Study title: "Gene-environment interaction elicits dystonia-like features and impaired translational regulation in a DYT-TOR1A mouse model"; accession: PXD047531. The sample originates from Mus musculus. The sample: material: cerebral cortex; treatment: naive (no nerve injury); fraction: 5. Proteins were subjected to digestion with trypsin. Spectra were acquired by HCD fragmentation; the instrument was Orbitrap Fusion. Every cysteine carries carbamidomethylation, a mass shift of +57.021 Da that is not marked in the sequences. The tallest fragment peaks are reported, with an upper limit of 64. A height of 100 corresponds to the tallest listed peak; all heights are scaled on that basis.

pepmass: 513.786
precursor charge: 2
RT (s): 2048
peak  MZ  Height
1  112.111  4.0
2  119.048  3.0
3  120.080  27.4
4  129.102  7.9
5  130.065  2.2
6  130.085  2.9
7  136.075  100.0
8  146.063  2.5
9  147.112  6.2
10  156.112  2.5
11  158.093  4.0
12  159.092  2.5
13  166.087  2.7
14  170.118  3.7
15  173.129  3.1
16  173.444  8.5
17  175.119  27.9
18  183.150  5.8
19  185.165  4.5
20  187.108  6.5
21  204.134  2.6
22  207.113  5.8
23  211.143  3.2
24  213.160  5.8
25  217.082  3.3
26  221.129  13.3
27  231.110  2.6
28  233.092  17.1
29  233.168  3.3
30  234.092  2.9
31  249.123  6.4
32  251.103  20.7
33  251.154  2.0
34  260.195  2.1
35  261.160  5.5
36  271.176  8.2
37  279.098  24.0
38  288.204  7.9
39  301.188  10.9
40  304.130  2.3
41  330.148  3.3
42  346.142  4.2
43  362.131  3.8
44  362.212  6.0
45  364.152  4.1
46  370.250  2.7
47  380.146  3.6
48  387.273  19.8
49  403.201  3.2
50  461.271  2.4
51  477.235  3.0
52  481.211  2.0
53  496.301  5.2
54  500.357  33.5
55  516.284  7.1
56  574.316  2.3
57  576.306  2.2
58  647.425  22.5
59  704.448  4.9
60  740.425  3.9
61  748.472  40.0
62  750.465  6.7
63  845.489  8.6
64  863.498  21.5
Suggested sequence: YDTFLVIR 0.99
Molecular formula: C49H75N11O13
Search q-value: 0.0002
Interpreted peaks:
120.08	imm. F
136.08	imm. Y
158.09	y(1)-NH3+
175.12	y(1)+
185.17	internal-LV-CO
213.16	internal-LV
217.08	internal-DT
221.13	internal-TF-CO
233.17	internal-FL-CO
249.12	internal-TF
251.10	a(2)+
261.16	internal-FL
271.18	y(2)-NH3+
279.10	b(2)+
288.20	y(2)+
346.14	internal-DTF-H2O
362.13	b(3)-H2O+
364.15	internal-DTF
370.25	y(3)-NH3+
380.15	b(3)+
387.27	y(3)+
477.24	internal-DTFL
500.36	y(4)+
647.43	y(5)+
748.47	y(6)+
845.49	y(7)-H2O+
863.50	y(7)+